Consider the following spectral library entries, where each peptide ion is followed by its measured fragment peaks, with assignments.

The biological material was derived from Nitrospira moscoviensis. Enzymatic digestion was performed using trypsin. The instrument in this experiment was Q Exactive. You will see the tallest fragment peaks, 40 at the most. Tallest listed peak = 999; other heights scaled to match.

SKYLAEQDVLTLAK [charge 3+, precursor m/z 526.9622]
836.190 (204)
790.338 (160)
788.424 (192)
759.462 (213) (y7+)
719.290 (185)
712.436 (290)
613.363 (242)
545.366 (292) (y5+)
518.256 (219)
514.293 (146)
504.277 (247)
432.280 (376) (y4+)
405.211 (173)
342.178 (196)
331.234 (193) (y3+)
277.154 (145)
266.112 (378)
249.158 (253)
245.075 (202)
244.092 (393)
243.108 (215)
240.097 (258)
238.118 (366)
237.124 (239)
218.149 (299) (y2+)
216.134 (180) (b2+)
215.137 (243)
215.084 (417)
201.122 (393) (y2-NH3+)
201.086 (224)
183.148 (147)
175.119 (646)
169.060 (185)
158.091 (149)
153.586 (149)
147.112 (841) (y1+)
136.075 (999) (imm Y)
130.086 (530) (y1-NH3+)
129.102 (967) (y1-H2O+)
120.080 (425)
Match confidence: near certain, 99%

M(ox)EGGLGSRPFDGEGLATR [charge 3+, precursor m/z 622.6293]
1881.445 (160)
1062.515 (262) (y10+)
887.433 (227)
864.915 (312)
859.922 (319) (y17++)
818.407 (105) (y8+)
800.402 (148)
795.400 (999) (y16++)
767.908 (140)
766.894 (322) (y15++)
738.879 (125)
703.367 (581) (y7+)
681.840 (653) (y13++)
631.376 (114)
604.331 (658)
601.297 (118) (y11-NH3++)
577.280 (252)
576.947 (139)
517.305 (252) (y5+)
301.158 (102) (int(GSR))
277.085 (235) (b2+)
259.140 (112) (y2-NH3+)
259.074 (131) (b2-H2O+)
254.077 (167)
249.088 (412) (a2+)
244.164 (414)
220.926 (139)
213.087 (132) (b2-CH4SO+)
201.122 (167)
187.143 (123)
185.091 (263)
185.054 (131)
175.118 (311) (y1+)
167.080 (102)
158.091 (108) (y1-NH3+)
147.112 (171)
140.070 (111)
136.075 (169)
130.085 (137)
129.101 (317)
Match confidence: near certain, 99%

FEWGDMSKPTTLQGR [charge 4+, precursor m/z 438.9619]
987.554 (25) (y9+)
900.523 (21) (y8+)
772.427 (392) (y7+)
755.402 (15) (y7-NH3+)
754.417 (16) (y7-H2O+)
675.373 (36) (y6+)
645.824 (22) (y12++)
574.328 (45) (y5+)
547.273 (67)
546.773 (36)
498.266 (15)
473.281 (29) (y4+)
450.764 (41) (y8++)
433.219 (38)
432.717 (32)
430.304 (23)
386.717 (28) (y7++)
360.197 (63) (y3+)
343.170 (16) (y3-NH3+)
277.117 (31) (b2+)
249.122 (96) (a2+)
246.180 (21)
233.103 (52)
232.139 (32) (y2+)
227.080 (28)
225.048 (27)
216.133 (87)
198.122 (21)
186.090 (20)
185.128 (22)
175.118 (26) (y1+)
170.059 (124)
159.091 (23) (imm W)
158.092 (15) (y1-NH3+)
147.112 (31)
131.049 (72)
130.065 (999)
129.102 (222)
127.086 (19)
121.084 (39)
Match confidence: near certain, 99%

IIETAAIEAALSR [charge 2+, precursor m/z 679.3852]
1131.593 (453) (y11+)
1002.550 (294) (y10+)
987.473 (221)
901.508 (230) (y9+)
872.445 (146)
830.468 (398) (y8+)
771.399 (159)
759.431 (254) (y7+)
700.363 (143)
646.347 (313) (y6+)
553.295 (122)
517.306 (201) (y5+)
468.093 (93)
452.245 (103)
428.065 (86)
355.160 (84)
289.185 (119)
285.085 (94)
284.124 (84)
274.117 (124)
274.053 (91)
272.170 (104)
246.122 (128)
243.132 (101) (int(IE))
234.020 (92)
227.174 (426) (b2+)
218.149 (113)
214.117 (141)
199.179 (999) (a2+)
187.107 (185)
175.118 (261) (y1+)
170.059 (88)
159.111 (250)
159.091 (746)
147.112 (119)
136.075 (104)
130.064 (279)
129.102 (186)
120.080 (182)
110.071 (166)
Match confidence: near certain, 99%